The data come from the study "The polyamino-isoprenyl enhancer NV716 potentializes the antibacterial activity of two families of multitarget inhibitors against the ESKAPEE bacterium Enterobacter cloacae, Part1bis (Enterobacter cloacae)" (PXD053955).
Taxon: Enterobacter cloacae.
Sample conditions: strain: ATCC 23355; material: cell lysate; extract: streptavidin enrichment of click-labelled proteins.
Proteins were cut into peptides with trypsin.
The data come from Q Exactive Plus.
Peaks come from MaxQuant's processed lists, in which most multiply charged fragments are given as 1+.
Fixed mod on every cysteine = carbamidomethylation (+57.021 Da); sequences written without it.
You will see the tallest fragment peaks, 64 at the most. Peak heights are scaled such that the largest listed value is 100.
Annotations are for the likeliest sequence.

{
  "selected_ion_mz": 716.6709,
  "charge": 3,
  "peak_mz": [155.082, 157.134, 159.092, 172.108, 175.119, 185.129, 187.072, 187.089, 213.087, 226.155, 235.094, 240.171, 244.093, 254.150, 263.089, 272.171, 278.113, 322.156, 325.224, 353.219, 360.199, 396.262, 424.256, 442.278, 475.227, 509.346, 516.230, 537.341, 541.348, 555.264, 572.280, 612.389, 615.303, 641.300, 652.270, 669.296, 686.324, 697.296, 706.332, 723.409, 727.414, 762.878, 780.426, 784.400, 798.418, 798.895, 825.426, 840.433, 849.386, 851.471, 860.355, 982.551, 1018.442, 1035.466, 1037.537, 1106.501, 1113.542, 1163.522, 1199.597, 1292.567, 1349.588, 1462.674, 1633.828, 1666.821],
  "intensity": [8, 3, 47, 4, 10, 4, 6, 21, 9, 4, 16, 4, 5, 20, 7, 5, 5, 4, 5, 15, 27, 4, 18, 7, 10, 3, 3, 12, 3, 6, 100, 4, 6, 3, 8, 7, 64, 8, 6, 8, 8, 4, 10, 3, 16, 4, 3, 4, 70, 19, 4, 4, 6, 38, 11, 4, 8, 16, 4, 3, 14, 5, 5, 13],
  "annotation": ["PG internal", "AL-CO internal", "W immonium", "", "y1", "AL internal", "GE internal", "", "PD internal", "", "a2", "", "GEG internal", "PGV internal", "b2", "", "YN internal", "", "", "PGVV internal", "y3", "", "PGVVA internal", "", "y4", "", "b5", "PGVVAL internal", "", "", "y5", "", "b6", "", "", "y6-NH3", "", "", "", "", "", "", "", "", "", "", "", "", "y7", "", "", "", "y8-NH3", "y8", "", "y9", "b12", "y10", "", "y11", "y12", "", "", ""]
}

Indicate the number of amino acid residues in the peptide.
20 residues.

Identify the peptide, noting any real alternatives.
MMPGVVALGEGAWYNPDANR
Match probability: 99%

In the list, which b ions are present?
b2, b5, b6 and b12.

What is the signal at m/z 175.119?
The peak at m/z 175.119 is y1: the last residue (R), charge 1+.

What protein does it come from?
Dimethylsulfoxide reductase subunit A (dmsA, A0A7H8UIQ9), residues 761 to 780 (shared; other genes: 3).

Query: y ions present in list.
y1, y3, y4, y5, y7, y8, y9, y10, y11 and y12.